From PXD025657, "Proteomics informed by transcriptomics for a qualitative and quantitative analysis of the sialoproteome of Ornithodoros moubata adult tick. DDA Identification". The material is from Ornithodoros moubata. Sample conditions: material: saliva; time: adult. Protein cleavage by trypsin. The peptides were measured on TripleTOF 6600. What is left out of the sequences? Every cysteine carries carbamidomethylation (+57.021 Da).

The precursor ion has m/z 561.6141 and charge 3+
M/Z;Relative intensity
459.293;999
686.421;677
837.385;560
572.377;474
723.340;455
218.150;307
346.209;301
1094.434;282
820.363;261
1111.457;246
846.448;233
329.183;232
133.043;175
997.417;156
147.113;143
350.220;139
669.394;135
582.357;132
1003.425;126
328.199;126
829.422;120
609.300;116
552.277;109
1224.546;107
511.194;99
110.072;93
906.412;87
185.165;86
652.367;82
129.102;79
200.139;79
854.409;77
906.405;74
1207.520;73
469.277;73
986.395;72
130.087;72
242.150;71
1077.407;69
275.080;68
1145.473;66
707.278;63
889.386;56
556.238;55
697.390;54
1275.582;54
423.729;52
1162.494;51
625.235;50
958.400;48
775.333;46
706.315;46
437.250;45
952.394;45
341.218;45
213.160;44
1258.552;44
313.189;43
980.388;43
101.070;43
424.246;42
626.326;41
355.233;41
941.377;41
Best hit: LVHSDGNNCNILQAK [secure, 99%]
Molecular formula: C69H115N23O24S | Calculated monoisotopic mass: 1681.8206 Da | Explained intensity: 83% | Backbone bonds with an ion: 13 of 14 | Organism: Ornithodoros moubata | Neutral mass: 1681.820 Da
Assigned peaks:
y4 459.293
y6 686.421
b8 837.385
y5 572.377
b7 723.340
y2 218.150
y3 346.209
b10-NH3 1094.434
b8-NH3 820.363
b10 1111.457
y7 846.448
y3-NH3 329.183
immonium C(cam) 133.043
b9 997.417
y1 147.113
b3 350.220
y6-NH3 669.394
y3-H2O 328.199
y7-NH3 829.422
b6 609.300
b5 552.277
b11 1224.546
immonium H 110.072
a2 185.165
y1-H2O 129.102
y2-H2O 200.139
b11-NH3 1207.520
NILQ internal 469.277
y1-NH3 130.087
LQ internal 242.150
NC internal 275.080
b10 2+ 556.238
y7 2+ 423.729
b7-NH3 706.315
b4 437.250
NIL internal 341.218
b2 213.160
LQA internal 313.189
b9-NH3 980.388
immonium Q 101.070
ILQ internal 355.233